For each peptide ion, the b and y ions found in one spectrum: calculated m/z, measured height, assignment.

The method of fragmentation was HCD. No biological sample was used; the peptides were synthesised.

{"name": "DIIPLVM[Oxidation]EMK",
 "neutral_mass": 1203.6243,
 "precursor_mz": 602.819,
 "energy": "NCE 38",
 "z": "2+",
 "mz": [147.113,229.118,278.153,342.202,407.196,432.222,439.255,554.231,653.300,766.384,863.437,976.521],
 "intensity": [79,1000,181,32,77,410,8,237,359,223,675,49],
 "ion": ["y_1","b_2","y_2","b_3","y_3","y_7++","b_4","y_4","y_5","y_6","y_7","y_8"]}

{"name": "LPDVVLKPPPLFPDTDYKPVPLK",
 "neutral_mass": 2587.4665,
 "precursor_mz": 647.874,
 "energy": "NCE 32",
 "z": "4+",
 "mz": [147.113,211.144,260.197,277.189,326.171,341.237,357.250,422.768,424.899,425.239,431.773,456.318,473.922,480.300,524.308,528.826,530.805,543.968,553.371,576.319,585.368,608.670,636.845,651.368,658.902,681.466,689.063,710.380,722.085,755.108,766.922,815.448,815.466,825.801,844.529,862.540,863.974,872.980,912.501,959.556,959.592,976.548,1056.645,1060.604,1082.625,1169.729,1175.631,1272.683,1316.798,1419.752,1532.836],
 "intensity": [425,515,100,27,320,41,1000,358,40,302,99,26,12,102,530,82,325,47,744,295,52,655,715,81,36,114,16,304,47,46,34,297,297,49,146,24,411,22,567,113,113,34,71,84,14,21,64,335,41,48,14],
 "ion": ["y_1","b_2","y_2","y_5++","b_3","y_6++","y_3","y_7++","y_11+++","b_4","b_8++","y_4","y_12+++","b_9++","b_5","b_10++","y_9++","y_14+++","y_5","y_15+++","b_11++","y_16+++","y_11++","y_17+++","b_12++","y_6","y_18+++","y_12++","y_19+++","y_20+++","y_13++","y_14++","b_15++","y_22+++","y_7","b_8","y_15++","b_16++","y_16++","y_8","b_9","y_17++","b_10","y_9","y_19++","b_11","y_10","y_11","b_12","y_12","y_13"]}

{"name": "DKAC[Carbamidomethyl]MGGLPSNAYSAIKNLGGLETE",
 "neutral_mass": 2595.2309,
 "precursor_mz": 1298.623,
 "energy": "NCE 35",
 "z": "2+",
 "mz": [148.060,244.129,249.108,315.166,475.197,601.768,605.278,606.237,663.259,718.362,720.280,762.334,832.405,833.364,939.945,960.500,1017.449,1073.584,1144.621,1202.529,1231.653,1365.593],
 "intensity": [76,201,197,229,317,95,65,219,134,165,216,64,79,1000,123,681,96,146,84,103,124,76],
 "ion": ["y_1","b_2","y_2","b_3","b_4","b_12++","y_6","b_5","b_6","y_7","b_7","b_15++","y_8","b_8","b_18++","y_9","b_10","y_10","y_11","b_12","y_12","b_13"]}

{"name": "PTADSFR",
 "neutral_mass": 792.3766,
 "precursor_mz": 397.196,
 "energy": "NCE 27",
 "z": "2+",
 "mz": [175.119,199.108,270.145,322.187,348.669,385.172,409.219,472.204,524.246,595.283,696.331],
 "intensity": [48,147,11,11,7,26,252,4,143,702,1000],
 "ion": ["y_1","b_2","b_3","y_2","y_6++","b_4","y_3","b_5","y_4","y_5","y_6"]}

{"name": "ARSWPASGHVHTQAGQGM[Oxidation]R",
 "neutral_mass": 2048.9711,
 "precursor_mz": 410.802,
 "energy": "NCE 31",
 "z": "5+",
 "mz": [158.092,175.119,190.092,228.146,251.132,299.658,315.178,322.154,379.176,396.200,429.883,432.207,472.569,475.733,496.248,501.257,507.234,515.255,525.267,564.256,579.274,593.797,619.296,644.321,669.347,691.323,708.350,726.842,813.400,864.399,1049.528],
 "intensity": [143,263,57,170,152,116,933,86,461,26,25,27,55,79,72,1000,91,33,55,121,20,91,68,90,30,21,33,24,27,18,65],
 "ion": ["b_3++","y_1","y_3++","b_2","b_4++","b_5++","b_3","y_2","y_3","b_11+++","b_12+++","y_12+++","b_13+++","b_9++","b_14+++","b_4","y_4","b_15+++","b_10++","y_5","y_16+++","b_11++","y_11++","b_12++","b_6","y_13++","b_13++","y_14++","b_8","y_8","b_10"]}

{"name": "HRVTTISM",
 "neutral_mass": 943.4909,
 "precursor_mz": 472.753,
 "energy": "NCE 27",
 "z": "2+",
 "mz": [150.058,237.090,294.167,298.169,354.711,398.227,494.283,595.331,708.415,795.447,807.439],
 "intensity": [561,1000,36,213,303,622,80,480,941,305,48],
 "ion": ["y_1","y_2","b_2","b_5++","b_6++","b_7++","b_4","b_5","b_6","b_7","y_7"]}

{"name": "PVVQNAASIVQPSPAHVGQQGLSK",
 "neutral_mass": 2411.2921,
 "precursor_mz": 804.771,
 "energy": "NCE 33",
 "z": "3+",
 "mz": [147.113,197.128,234.145,296.197,347.229,404.250,424.255,477.262,512.780,532.309,538.298,561.307,604.823,609.336,653.349,660.367,680.373,717.378,717.389,766.913,767.405,798.928,816.457,823.455,848.462,866.971,880.489,902.489,938.008,953.516,979.557,995.029,1024.553,1059.059,1107.616,1108.593,1121.606,1208.638,1291.700,1305.691,1433.750,1532.818,1645.902,1732.934],
 "intensity": [72,1000,234,322,38,107,216,118,19,49,113,247,43,117,246,15,93,291,291,38,175,5,143,15,4,42,61,63,22,97,45,35,30,13,21,38,226,64,5,522,17,51,8,9],
 "ion": ["y_1","b_2","y_2","b_3","y_3","y_4","b_4","y_9++","y_10++","y_5","b_5","y_11++","y_12++","b_6","y_13++","y_6","b_7","y_14++","y_7","y_15++","b_8","b_16++","y_8","y_16++","b_17++","y_17++","b_9","y_18++","y_19++","y_9","b_10","y_20++","y_10","y_21++","b_11","y_22++","y_11","y_12","b_13","y_13","y_14","y_15","y_16","y_17"]}

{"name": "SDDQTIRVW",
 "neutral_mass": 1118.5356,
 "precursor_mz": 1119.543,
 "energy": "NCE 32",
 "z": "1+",
 "mz": [446.152,460.267,547.199,802.457,816.385,915.453,917.484],
 "intensity": [112,100,223,1000,383,120,963],
 "ion": ["b_4","y_3","b_5","y_6","b_7","b_8","y_7"]}